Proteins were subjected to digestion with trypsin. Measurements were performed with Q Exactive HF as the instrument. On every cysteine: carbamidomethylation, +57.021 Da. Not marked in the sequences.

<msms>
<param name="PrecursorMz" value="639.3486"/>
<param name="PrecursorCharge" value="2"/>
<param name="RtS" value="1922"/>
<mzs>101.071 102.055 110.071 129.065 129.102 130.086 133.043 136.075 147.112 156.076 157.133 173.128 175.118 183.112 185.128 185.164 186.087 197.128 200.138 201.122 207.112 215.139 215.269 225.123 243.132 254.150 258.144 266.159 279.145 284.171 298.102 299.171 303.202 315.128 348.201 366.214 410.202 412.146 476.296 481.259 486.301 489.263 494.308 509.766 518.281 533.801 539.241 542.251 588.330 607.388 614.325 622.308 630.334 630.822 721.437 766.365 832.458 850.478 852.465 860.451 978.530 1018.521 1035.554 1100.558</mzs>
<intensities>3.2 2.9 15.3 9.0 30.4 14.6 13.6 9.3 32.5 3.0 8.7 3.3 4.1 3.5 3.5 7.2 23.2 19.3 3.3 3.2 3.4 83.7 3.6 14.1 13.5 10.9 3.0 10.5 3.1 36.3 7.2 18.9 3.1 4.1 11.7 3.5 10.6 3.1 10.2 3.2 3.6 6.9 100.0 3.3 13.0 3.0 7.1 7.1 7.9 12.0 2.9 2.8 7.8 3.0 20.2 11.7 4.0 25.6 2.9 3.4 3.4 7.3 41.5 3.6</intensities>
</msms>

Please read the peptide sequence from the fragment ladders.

Precursor m/z 639.3486 at 2+ works out to 1276.683 Da neutral mass.

The y series goes from the C-terminus, and its starting value is water plus a proton (19.018):
y1 147.112: +128.094 = K
y2 284.171: +137.059 = H
y4 494.308: +210.137 = a gap that could be L/I + P
y5 607.388: +113.080 = L/I
y6 721.437: +114.049 = N
y7 850.478: +129.041 = E
y8 978.530: +128.052 = Q
y9 1035.554: +57.024 = G
Taking the last y ion from MH+ leaves 242.14 = a gap that could be E + L/I, or K + N

Putting the steps together: [242.14]GQENL[210.137]HK. This is not a full sequence. Read L as L or I.

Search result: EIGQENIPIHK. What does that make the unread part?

- EI: calculated 242.127, observed 242.14
- PI: calculated 210.137, observed 210.137
Calculated mass 1276.678 Da; observed 1276.683 Da.

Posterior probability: 99%
Annotated peaks: immonium Q at 101.07, a1+ at 102.06, immonium H at 110.07, y1-H2O+ at 129.10, y1-NH3+ at 130.09, y1+ at 147.11, internal GQ at 186.09, a2+ at 215.14, b2-H2O+ at 225.12, b2+ at 243.13, y2-H2O+ at 266.16, y2+ at 284.17, internal IGQ at 299.17, internal GQE at 315.13, internal PIH at 348.20, b4-H2O+ at 410.20, y4-H2O+ at 476.30, y8-NH3++ at 481.26, y4+ at 494.31, y9-NH3++ at 509.77, y9++ at 518.28, b5-H2O+ at 539.24, y5+ at 607.39, prec-H2O++ at 630.33, prec-NH3++ at 630.82, y6+ at 721.44, b7-H2O+ at 766.37, y7-H2O+ at 832.46, y7+ at 850.48, y8+ at 978.53, y9-NH3+ at 1018.52, y9+ at 1035.55